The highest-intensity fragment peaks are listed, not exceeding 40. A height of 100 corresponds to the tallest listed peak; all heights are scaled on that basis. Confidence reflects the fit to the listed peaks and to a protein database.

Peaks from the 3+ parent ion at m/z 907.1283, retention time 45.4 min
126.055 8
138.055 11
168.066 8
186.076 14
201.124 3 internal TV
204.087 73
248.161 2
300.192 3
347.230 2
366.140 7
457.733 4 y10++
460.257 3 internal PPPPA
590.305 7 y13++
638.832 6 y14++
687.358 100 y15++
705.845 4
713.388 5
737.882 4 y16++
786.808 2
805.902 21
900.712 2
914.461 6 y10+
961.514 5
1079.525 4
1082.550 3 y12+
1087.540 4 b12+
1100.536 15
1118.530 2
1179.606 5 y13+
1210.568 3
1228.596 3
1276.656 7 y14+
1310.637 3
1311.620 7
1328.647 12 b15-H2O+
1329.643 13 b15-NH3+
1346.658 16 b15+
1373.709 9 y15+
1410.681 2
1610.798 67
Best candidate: TTVNTTGAAGNVSATPPPPAPPPSGSGTSK
Confidence: 60%
Observed mass: 2718.363 Da

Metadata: Sample conditions: organism: Mus musculus; material: brain; treatment: untreated; extract: MAX glycopeptide enrichment. Proteins were proteolysed with trypsin. Tandem mass spectra were obtained on Orbitrap Fusion Lumos by means of HCD fragmentation.